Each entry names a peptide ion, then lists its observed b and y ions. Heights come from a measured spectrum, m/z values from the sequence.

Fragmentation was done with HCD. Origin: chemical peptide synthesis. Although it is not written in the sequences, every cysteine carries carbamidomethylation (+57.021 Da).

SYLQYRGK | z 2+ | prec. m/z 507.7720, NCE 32
[147.113,10] y1
[204.134,30] y2
[251.103,570] b2
[326.182,30] y5++
[360.235,60] y3
[364.187,70] b3
[382.724,390] y6++
[464.256,130] y7++
[523.299,410] y4
[651.357,810] y5
[764.441,1000] y6
[811.410,20] b6
[868.431,10] b7
[927.505,20] y7

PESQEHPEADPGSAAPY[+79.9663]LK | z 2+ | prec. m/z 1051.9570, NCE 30
[227.103,30] b2
[442.193,40] b4
[571.236,120] b5
[600.279,1000] y4
[671.316,210] y5
[681.284,20] b13++
[708.295,560] b6
[742.354,70] y6
[766.843,20] y14++
[934.390,80] b8
[938.909,110] y17++
[983.460,900] y9
[1005.427,90] b9
[1098.487,30] y10
[1120.454,890] b10
[1169.524,50] y11
[1274.528,20] b12
[1395.619,260] y13
[1432.598,70] b14
[1503.635,340] b15

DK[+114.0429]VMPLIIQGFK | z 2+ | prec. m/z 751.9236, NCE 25
[147.113,40] y1
[351.203,60] y3
[358.172,310] b2
[457.241,440] b3
[479.261,80] y4
[588.281,440] b4
[592.345,100] y5
[694.410,140] y11++
[705.429,70] y6
[798.418,30] b6
[818.513,40] y7
[911.502,70] b7
[915.566,1000] y8
[1024.586,30] b8
[1046.607,820] y9
[1145.675,640] y10
[1152.645,40] b9

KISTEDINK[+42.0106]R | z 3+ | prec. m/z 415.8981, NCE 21
[175.119,80] y1
[230.137,40] y3++
[242.186,50] b2
[280.158,20] b5++
[286.679,70] y4++
[329.218,30] b3
[337.671,50] b6++
[344.193,20] y5++
[345.224,210] y2
[430.266,80] b4
[459.267,1000] y3
[559.309,120] b5
[572.352,160] y4
[674.336,720] b6
[687.378,150] y5
[787.420,20] b7

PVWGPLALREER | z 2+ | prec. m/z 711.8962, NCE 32
[175.119,600] y1
[197.128,440] b2
[304.162,1000] y2
[383.208,130] b3
[433.204,30] y3
[440.229,260] b4
[492.285,110] y8++
[520.796,170] y9++
[613.836,770] y10++
[663.370,180] y11++
[773.426,30] y6
[983.563,180] y8
[990.588,90] b9
[1040.585,190] y9
[1119.631,640] b10
[1226.664,160] y10
[1248.674,380] b11

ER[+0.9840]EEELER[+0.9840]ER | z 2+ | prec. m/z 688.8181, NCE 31
[175.119,440] y1
[287.135,140] b2
[304.162,470] y2
[461.247,480] y3
[590.289,980] y4
[703.373,1000] y5
[832.416,540] y6
[961.458,340] y7
[1073.475,420] b8
[1090.501,480] y8

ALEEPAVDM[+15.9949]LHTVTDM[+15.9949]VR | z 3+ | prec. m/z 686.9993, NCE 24
[175.119,20] y1
[185.128,240] b2
[314.171,130] b3
[421.223,20] y3
[443.214,120] b4
[540.266,80] b5
[617.800,20] y10++
[637.297,20] y5
[675.313,120] y11++
[724.847,60] y12++
[736.366,10] y6
[760.366,80] y13++
[808.892,1000] y14++
[837.413,20] y7
[873.413,140] y15++
[937.935,280] y16++
[974.472,20] y8

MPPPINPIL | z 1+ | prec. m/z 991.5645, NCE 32
[229.101,80] b2
[245.186,20] y2
[326.153,310] b3
[342.239,90] y3
[423.206,30] b4
[456.282,60] y4
[536.290,120] b5
[650.333,280] b6
[666.419,80] y6
[747.386,30] b7
[763.471,1000] y7
[860.524,410] y8

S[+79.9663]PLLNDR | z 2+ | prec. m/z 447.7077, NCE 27
[175.119,90] y1
[265.058,10] b2
[290.146,20] y2
[364.208,320] y6++
[378.142,70] b3
[404.189,200] y3
[517.273,1000] y4
[630.357,270] y5
[727.410,70] y6

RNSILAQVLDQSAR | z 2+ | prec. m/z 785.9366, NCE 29
[175.119,229] y1
[246.156,33] y2
[271.151,33] b2
[333.188,16] y3
[358.183,33] b3
[441.761,33] b8++
[461.247,1000] y4
[471.267,33] b4
[576.274,16] y5
[584.352,66] b5
[655.389,33] b6
[663.362,33] b12++
[689.358,33] y6
[783.447,66] b7
[788.426,33] y7
[882.516,82] b8
[916.485,33] y8
[987.522,33] y9
[995.600,82] b9
[1100.606,66] y10
[1110.627,672] b10
[1213.690,16] y11
[1238.685,33] b11
[1300.722,49] y12
[1325.717,16] b12
[1396.754,82] b13
[1414.765,115] y13